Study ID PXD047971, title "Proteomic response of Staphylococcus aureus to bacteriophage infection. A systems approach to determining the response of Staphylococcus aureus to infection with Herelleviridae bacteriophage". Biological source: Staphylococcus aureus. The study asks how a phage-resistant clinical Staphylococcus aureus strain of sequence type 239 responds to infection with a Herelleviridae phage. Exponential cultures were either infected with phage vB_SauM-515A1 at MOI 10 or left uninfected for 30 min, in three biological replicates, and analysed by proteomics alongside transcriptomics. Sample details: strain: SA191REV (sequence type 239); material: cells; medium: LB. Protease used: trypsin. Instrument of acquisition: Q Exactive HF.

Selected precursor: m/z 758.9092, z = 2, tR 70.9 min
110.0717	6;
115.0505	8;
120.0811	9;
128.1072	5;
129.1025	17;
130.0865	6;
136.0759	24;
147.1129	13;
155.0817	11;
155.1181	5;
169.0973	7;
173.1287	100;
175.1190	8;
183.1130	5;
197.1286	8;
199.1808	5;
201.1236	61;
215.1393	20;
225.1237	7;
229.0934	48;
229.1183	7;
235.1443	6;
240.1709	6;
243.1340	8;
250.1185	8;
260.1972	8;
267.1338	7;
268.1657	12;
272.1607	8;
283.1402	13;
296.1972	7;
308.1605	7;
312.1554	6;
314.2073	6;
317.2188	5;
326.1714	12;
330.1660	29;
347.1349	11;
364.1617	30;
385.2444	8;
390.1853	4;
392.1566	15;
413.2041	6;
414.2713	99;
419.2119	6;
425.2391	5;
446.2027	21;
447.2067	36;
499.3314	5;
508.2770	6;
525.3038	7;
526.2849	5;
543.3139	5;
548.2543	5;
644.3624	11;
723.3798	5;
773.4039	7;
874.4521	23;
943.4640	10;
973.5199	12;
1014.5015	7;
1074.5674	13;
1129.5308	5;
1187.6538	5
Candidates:
* TVELTVTETEPGIK | very strong
Modified residues: none | Matched intensity: 59% | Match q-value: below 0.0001 | Organism: Staphylococcus aureus | Precursor neutral mass: 1515.804 Da | Order not fixed by the main ion series: T1-V2
Annotated peaks: y1-H2O+ (129.1025), y1-NH3+ (130.0865), y1+ (147.1129), int PG (155.0817), a2+ (173.1287), b2-H2O+ (183.1130), int LT-H2O (197.1286), b2+ (201.1236), int LT (215.1393), int EL-H2O (225.1237), int VE (229.1183), int EL (243.1340), y2+ (260.1972), int PGI (268.1657), int LTV-H2O (296.1972), b3-H2O+ (312.1554), int LTV (314.2073), y3+ (317.2188), b3+ (330.1660), y4+ (414.2713), b4-H2O+ (425.2391), y5-H2O+ (525.3038), b5-H2O+ (526.2849), y5+ (543.3139), y6+ (644.3624), y7+ (773.4039), y8+ (874.4521), y9+ (973.5199), y10+ (1074.5674), y11+ (1187.6538)